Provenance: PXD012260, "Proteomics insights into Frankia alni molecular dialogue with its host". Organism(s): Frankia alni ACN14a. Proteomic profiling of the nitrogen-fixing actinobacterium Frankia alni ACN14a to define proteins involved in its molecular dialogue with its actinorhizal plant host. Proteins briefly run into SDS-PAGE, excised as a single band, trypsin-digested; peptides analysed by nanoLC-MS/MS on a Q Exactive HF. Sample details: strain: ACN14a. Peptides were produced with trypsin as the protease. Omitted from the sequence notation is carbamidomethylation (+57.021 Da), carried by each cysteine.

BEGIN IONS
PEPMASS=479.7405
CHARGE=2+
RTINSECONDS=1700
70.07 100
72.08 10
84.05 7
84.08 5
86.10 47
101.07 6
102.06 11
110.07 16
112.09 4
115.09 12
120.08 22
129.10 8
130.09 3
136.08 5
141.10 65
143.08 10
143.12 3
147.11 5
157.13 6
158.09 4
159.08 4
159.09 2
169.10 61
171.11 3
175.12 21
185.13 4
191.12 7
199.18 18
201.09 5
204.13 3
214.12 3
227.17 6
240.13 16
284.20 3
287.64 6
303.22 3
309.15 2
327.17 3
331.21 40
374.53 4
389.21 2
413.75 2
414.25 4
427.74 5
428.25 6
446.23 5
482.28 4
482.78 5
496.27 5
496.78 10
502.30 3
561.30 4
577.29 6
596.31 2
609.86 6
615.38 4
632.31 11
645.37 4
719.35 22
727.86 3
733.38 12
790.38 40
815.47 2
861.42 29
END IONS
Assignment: PAASWDGVR
Match confidence: 99%
Mods: none
Chemical formula: C42H63N13O13
Calculated monoisotopic mass: 957.4668 Da
Error: -0.4 ppm
From protein: Carboxylic ester hydrolase (FRAAL0556, Q0RT70)
Order not shown by the fragments: G7-V8
Identified fragments:
m/z 70.07: immonium P
m/z 72.08: immonium V
m/z 112.09: immonium R-NH3
m/z 115.09: int AA-CO
m/z 141.10: a2
m/z 143.08: int AA
m/z 158.09: y1-NH3
m/z 159.08: int AS
m/z 159.09: immonium W
m/z 169.10: b2
m/z 175.12: y1
m/z 240.13: b3
m/z 309.15: b4-H2O
m/z 327.17: b4
m/z 331.21: y3
m/z 446.23: y4
m/z 632.31: y5
m/z 719.35: y6
m/z 790.38: y7
m/z 861.42: y8